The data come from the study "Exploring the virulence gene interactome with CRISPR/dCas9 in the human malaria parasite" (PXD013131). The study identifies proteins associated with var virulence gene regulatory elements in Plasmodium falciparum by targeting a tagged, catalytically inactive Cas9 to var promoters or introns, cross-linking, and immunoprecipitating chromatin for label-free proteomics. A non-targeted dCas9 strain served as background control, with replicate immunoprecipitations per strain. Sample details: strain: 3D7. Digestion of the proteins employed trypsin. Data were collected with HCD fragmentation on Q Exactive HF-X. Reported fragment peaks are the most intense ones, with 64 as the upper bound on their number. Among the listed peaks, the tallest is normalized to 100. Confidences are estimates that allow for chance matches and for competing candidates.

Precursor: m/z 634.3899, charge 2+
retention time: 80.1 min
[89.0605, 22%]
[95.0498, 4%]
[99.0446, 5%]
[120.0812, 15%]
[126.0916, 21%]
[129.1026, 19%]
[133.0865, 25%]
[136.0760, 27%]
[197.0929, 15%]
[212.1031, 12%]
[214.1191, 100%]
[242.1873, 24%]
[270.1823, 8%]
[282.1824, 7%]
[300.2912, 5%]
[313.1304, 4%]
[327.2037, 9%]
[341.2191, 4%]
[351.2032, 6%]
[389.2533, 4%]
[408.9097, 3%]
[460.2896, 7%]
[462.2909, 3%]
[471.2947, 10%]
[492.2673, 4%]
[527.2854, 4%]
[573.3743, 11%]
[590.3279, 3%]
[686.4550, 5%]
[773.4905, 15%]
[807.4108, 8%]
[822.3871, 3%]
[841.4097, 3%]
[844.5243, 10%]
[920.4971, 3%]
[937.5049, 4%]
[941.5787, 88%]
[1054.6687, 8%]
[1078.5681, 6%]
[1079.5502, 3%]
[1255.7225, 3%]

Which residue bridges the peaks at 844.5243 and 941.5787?
The two peaks differ by 97.0544; this matches proline (P), residue mass 97.0528.

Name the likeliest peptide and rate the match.
#1 VNLPASLLATLR, 99%

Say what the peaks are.
b2-NH3 = 197.0929; b2 = 214.1191; internal-LPA = 282.1824; b3 = 327.2037; y3 = 389.2533; y4 = 460.2896; y9-H2O 2+ = 462.2909; y9 2+ = 471.2947; y5 = 573.3743; y6 = 686.4550; y7 = 773.4905; y8 = 844.5243; y9 = 941.5787; y10 = 1054.6687

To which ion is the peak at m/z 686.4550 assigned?
mz=686.4550; ion=y6; description=the last 6 residues (LLATLR), charge 1+